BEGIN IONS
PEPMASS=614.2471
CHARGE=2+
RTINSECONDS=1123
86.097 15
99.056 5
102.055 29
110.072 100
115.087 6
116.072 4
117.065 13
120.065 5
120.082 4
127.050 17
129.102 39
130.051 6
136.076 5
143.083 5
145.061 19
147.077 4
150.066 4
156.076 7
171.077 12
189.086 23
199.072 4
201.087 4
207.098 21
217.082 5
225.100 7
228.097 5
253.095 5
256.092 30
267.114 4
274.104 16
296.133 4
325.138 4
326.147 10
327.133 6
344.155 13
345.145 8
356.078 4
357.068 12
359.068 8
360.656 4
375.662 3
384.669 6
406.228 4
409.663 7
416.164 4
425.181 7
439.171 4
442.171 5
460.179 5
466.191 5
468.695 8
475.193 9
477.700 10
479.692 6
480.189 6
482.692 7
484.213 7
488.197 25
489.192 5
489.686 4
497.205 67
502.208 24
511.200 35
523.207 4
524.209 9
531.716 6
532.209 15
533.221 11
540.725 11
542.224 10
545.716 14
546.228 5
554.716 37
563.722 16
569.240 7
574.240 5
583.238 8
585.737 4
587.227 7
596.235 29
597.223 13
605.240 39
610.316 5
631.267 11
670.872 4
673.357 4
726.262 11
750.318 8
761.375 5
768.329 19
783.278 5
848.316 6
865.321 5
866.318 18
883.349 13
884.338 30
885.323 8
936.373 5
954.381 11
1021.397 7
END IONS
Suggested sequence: GSEADHEGTHST
Probability correct: 99%
Theoretical neutral mass: 1226.4800 Da; Share of listed intensity explained: 58%; Backbone bonds with an ion: 11 of 11; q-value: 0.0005; Protein's organism: Homo sapiens; Neutral mass: 1226.480 Da
Annotated peaks:
m/z 102.06: y1-H2O
m/z 110.07: H immonium
m/z 117.07: a2
m/z 120.07: y1
m/z 127.05: b2-H2O
m/z 145.06: b2
m/z 189.09: y2-H2O
m/z 199.07: internal SE-H2O
m/z 201.09: internal EA
m/z 207.10: y2
m/z 217.08: internal SE
m/z 225.10: internal HS
m/z 253.10: internal DH
m/z 256.09: b3-H2O
m/z 274.10: b3
m/z 296.13: internal GTH
m/z 326.15: y3-H2O
m/z 327.13: b4-H2O
m/z 344.16: y3
m/z 345.15: b4
m/z 375.66: y7-H2O++
m/z 384.67: y7++
m/z 425.18: internal HEGT
m/z 468.70: y9-H2O++
m/z 477.70: y9++
m/z 484.21: y5-H2O
m/z 511.20: b10++
m/z 533.22: y10-H2O++
m/z 542.22: y10++
m/z 545.72: b11-H2O++
m/z 554.72: b11++
m/z 585.74: y11++
m/z 597.22: b6
m/z 605.24: precursor-H2O++
m/z 631.27: y6
m/z 726.26: b7
m/z 750.32: y7-H2O
m/z 768.33: y7
m/z 783.28: b8
m/z 866.32: b9-H2O
m/z 883.35: y8
m/z 884.34: b9
m/z 936.37: y9-H2O
m/z 954.38: y9
m/z 1021.40: b10

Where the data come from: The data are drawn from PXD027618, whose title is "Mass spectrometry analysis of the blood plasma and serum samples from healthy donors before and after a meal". The material is from Homo sapiens. Conditions of this sample: material: blood serum; clinical group: healthy; extract: endogenous peptides (below 10 kDa ultrafiltrate, C18 desalted). Take into account that no protease digestion was applied to these peptides. Mass spectrometer used: Q Exactive HF.